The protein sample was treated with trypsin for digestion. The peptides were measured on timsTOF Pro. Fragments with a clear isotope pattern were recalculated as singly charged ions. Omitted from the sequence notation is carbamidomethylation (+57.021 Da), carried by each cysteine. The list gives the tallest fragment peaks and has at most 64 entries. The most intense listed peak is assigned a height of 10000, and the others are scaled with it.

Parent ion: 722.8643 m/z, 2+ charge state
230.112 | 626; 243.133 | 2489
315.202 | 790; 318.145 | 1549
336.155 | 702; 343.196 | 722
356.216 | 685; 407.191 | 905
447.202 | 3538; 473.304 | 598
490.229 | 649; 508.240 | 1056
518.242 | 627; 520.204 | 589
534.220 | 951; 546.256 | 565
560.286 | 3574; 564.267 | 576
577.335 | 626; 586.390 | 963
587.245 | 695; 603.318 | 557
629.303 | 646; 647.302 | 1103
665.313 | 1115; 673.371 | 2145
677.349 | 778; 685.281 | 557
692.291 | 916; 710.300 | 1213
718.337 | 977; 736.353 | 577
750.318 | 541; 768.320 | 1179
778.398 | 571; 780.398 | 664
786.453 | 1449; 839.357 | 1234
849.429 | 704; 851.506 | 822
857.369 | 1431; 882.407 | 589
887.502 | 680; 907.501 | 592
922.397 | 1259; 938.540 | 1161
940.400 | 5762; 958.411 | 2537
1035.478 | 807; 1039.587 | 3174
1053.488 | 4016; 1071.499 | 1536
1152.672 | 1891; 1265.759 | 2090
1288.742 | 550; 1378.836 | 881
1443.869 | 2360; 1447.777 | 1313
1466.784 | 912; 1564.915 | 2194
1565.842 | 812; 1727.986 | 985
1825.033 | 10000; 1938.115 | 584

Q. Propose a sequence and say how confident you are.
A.
  ATYATSDFTLLEL | very strong, 99%

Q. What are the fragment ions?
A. 243.13 y2-H2O, 318.15 b3-H2O, 336.16 b3, 356.22 y3-H2O, 407.19 b4, 490.23 b5-H2O, 508.24 b5, 692.29 b7-H2O, 710.30 b7, 839.36 b8-H2O, 857.37 b8, 940.40 b9-H2O, 958.41 b9, 1053.49 b10-H2O, 1071.50 b10

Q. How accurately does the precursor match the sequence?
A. Theoretical m/z = 722.8639, thus error = +0.5 ppm.

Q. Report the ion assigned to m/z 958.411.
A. It is b9 at m/z 958.411: the first 9 residues (ATYATSDFT), charge 1+.

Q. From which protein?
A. Protease 1 (P15636, Achromobacter lyticus), residues 312 to 324.

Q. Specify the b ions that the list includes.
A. b3, b4, b5, b7, b8, b9 and b10.